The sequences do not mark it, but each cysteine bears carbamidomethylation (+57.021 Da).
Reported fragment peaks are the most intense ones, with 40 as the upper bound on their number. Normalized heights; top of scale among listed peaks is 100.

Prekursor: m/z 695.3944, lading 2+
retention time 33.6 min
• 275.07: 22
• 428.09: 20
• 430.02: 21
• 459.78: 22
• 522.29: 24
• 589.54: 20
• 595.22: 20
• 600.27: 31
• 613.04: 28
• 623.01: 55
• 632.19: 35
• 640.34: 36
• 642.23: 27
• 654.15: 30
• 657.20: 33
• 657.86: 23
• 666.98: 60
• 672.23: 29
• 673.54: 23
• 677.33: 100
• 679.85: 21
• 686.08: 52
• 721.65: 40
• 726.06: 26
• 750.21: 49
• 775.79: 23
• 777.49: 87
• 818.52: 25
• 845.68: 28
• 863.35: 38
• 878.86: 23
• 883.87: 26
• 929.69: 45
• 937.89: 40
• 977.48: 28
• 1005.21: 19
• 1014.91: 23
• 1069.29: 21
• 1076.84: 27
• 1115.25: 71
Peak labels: {"precursor-H2O²⁺": 686.08, "y_8": 750.21, "y_9": 863.35, "b_6": 640.34, "y_10": 977.48, "y_3": 275.07, "y_12²⁺": 589.54}
Top candidate: IVSLNIGSM(+15.99)LAGAK - fairly high
PTMs: oxidation on M9
Chemical formula: C60H108N16O19S
Theoretical neutral mass: 1388.7697 Da
Precursor error: +3.2 ppm
Backbone bonds with an ion: 5 of 13
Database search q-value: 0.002
Taxon: Akkermansia muciniphila
Neutral mass: 1388.774 Da
Order taken from the database: I1-V2, S3-L4, G7-A11, G12-K14

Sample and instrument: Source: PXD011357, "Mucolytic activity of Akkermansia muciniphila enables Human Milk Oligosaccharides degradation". The sample under study is from Akkermansia muciniphila ATCC BAA-835. The sample: strain: Muc T (ATCC BAA-835); material: cells; genotype: wild type; medium: basal medium with 0.5% purified mucin; time: 15 h. Enzyme used for proteolysis: trypsin. MS/MS on LTQ Orbitrap, fragmentation by CID. The fragment scans are low resolution (about ±0.5 m/z).